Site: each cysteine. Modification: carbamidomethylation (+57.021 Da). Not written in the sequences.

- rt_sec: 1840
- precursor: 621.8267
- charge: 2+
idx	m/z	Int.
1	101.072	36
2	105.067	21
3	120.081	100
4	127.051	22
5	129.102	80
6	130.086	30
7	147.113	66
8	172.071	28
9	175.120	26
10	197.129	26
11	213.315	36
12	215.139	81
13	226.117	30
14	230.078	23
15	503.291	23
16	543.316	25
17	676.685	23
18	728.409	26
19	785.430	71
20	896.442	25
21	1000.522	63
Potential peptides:
1. EISQGPQAGSLR - 0.90
Mods: none
Formula: C51H87N17O19
Precursor error: +2.0 ppm
Backbone bonds with an ion: 5 of 11
Precursor neutral mass: 1241.639 Da
Residues the ladder does not order: E1-I2, S3-Q4, P6-Q7, A8-L11
Fragment matches: 101.072 is imm Q, 175.120 is y1, 215.139 is a2, 503.291 is y5, 728.409 is y7, 785.430 is y8, 1000.522 is y10

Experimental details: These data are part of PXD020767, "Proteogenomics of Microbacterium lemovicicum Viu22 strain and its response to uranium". The material is from Microbacterium sp. LEw-1055. Shotgun proteomics of the bacterium Microbacterium lemovicicum Viu22 exposed to 10 µM uranyl nitrate versus an untreated control, sampled at 30 min, 4 h and 24 h. Proteins were identified against a database derived from the strain's complete genome. Sample details: strain: Viu22. The sample was digested using trypsin. The instrument used was Q Exactive HF.